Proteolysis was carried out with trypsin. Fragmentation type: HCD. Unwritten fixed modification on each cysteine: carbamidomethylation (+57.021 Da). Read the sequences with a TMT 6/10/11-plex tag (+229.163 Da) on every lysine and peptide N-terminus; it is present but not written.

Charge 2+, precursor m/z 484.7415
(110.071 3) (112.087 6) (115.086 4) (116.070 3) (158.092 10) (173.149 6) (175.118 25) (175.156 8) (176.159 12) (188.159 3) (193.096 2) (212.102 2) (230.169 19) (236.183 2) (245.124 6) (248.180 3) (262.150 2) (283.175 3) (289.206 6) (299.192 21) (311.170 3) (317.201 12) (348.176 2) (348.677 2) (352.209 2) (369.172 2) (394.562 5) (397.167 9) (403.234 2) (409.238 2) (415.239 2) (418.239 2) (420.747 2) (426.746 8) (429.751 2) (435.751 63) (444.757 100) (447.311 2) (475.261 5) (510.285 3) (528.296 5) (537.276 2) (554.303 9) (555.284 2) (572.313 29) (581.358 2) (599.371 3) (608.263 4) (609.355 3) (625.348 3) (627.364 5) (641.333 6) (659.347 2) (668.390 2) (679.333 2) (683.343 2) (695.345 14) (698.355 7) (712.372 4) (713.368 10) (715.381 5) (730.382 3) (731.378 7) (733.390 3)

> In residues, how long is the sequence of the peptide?
Its length is 7 residues.

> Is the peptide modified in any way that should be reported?
Yes, list phosphorylation on S1.

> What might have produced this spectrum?
S(ph)PGGVSR [almost certain]

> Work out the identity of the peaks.
435.751 = prec-H3PO4++; 572.313 = y6; 175.118 = y1; 230.169 = cleaved tag; 158.092 = y1-NH3; 397.167 = b1; 554.303 = y6-H2O; 245.124 = y2-NH3; 112.087 = imm(R-NH3); 475.261 = y5; 608.263 = b4; 510.285 = b4-H3PO4; 311.170 = PGGV internal; 609.355 = b5-H3PO4; 555.284 = y6-NH3; 418.239 = y4; 262.150 = y2; 212.102 = PGG internal; 369.172 = a1

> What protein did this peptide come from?
Uncharacterized protein (CHLRE_05g244500v5, A0A2K3DS90), residues 1003 to 1009.

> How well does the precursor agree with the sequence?
Calc. m/z 484.7418, error -0.7 ppm.

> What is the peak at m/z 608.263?
The peak at m/z 608.263 comes from b4, that is, the first 4 residues (SPGG), charge 1+.